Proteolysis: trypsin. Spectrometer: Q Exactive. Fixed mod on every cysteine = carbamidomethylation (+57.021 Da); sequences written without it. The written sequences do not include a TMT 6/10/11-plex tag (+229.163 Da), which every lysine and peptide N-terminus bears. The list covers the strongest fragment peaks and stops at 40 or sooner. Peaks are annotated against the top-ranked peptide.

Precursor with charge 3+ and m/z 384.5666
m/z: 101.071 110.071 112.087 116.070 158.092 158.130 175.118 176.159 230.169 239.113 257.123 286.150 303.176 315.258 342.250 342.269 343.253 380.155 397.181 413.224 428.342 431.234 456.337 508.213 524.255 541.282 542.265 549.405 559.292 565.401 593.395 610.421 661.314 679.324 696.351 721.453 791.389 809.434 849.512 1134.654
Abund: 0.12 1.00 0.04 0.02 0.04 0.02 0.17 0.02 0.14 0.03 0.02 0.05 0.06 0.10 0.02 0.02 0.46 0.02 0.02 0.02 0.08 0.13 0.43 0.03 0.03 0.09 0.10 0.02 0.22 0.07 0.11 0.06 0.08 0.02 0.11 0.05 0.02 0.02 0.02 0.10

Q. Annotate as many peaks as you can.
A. 175.118 [y1]; 303.176 [y2]; 431.234 [y3]; 559.292 [y4]; 696.351 [y5]; 809.434 [y6]; 343.253 [b1]; 456.337 [b2]; 593.395 [b3]; 721.453 [b4]; 849.512 [b5]; 158.092 [y1-NH3]; 286.150 [y2-NH3]; 413.224 [y3-H2O]; 541.282 [y4-H2O]; 542.265 [y4-NH3]; 679.324 [y5-NH3]; 315.258 [a1]; 428.342 [a2]; 565.401 [a3]; 257.123 [int. QQ]; 101.071 [immonium Q]; 110.071 [immonium H]; 112.087 [immonium R-NH3]; 230.169 [intact tag]

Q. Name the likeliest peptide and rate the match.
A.
1. LIHQQQR	near certain, 99%

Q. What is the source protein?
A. VWFA domain-containing protein (NEMVEDRAFT_v1g197755, A7RIU2), residues 275 to 281.